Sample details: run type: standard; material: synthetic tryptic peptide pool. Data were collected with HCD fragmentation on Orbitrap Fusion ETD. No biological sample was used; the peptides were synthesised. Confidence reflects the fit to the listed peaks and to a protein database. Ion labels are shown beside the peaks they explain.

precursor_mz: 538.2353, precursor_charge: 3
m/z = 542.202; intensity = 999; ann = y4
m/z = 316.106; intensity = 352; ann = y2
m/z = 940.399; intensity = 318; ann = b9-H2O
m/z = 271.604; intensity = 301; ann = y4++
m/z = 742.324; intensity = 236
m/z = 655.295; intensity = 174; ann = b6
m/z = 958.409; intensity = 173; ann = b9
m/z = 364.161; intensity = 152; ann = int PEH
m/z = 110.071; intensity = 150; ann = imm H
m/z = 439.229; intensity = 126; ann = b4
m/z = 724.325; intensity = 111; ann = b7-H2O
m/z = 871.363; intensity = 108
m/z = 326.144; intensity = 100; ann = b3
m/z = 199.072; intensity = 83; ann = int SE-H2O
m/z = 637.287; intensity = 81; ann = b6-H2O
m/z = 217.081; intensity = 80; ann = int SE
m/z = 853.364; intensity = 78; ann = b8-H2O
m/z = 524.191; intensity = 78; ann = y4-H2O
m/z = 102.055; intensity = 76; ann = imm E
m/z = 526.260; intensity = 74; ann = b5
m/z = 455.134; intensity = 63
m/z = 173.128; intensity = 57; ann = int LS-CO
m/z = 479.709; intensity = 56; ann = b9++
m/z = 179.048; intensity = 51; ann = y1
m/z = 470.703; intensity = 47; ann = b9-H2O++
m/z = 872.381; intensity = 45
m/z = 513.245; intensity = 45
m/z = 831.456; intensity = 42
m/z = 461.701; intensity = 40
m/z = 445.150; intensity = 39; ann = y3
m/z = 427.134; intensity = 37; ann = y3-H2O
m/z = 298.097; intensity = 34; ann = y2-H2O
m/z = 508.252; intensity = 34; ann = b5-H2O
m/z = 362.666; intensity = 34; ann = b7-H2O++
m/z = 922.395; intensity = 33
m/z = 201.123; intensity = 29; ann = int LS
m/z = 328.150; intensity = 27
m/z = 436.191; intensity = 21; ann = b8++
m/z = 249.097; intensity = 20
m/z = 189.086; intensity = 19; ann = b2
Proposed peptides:
1. STHLSESESLPEHC(cam) | 0.99
PTMs: carbamidomethylation on C14 | Formula: C65H101N19O27S | Matched intensity: 86% | Bond coverage: 11 of 13 | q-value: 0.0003 | Precursor neutral mass: 1611.684 Da